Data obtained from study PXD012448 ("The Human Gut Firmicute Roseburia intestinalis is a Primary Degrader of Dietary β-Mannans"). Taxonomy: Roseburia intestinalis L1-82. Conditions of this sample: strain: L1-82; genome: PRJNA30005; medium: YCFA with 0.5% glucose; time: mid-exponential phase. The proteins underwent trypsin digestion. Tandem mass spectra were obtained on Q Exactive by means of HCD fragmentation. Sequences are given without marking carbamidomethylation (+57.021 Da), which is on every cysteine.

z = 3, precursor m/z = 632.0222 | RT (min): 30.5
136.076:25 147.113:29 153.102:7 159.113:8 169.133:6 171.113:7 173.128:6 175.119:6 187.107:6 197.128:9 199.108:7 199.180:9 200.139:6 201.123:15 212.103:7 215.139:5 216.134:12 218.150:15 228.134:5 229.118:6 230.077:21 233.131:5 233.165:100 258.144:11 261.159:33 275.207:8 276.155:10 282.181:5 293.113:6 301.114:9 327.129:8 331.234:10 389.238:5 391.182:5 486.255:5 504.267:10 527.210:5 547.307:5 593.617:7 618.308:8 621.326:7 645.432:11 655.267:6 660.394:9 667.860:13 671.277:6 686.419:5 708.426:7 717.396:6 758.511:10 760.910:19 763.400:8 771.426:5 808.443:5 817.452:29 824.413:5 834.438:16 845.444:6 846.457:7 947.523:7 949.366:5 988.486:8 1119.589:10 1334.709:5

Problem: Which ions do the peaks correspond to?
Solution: y1 +K at 147.113, y2 +A at 218.150, y3 +I at 331.234, y5 +TD at 547.307, y6 +L at 660.394, y10 at 1119.589, y12 +SK at 1334.709, y12(2+) at 667.860, y13(2+) +V at 717.396, y14(2+) +S at 760.910, y15(2+) +L at 817.452, b2 +FI at 261.159, y2-18 at 200.139, y2-17 at 201.123, y15-18(2+) at 808.443, a2 at 233.165, precursor(2+) at 947.523, int(SV-28) at 159.113, int(SV) at 187.107, int(LT-18) at 197.128, int(LT) at 215.139, int(SK) at 216.134, int(DI) at 229.118

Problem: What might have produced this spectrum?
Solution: FILSVSKDESKLTDIAK
How sure: 99%

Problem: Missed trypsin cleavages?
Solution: 2 missed, following K7 and K11.

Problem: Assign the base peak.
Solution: The ion a2 accounts for m/z 233.165: the first 2 residues (FI), charge 1+, minus CO.

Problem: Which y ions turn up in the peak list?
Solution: y1, y2, y3, y5, y6, y10, y12, y13, y14 and y15.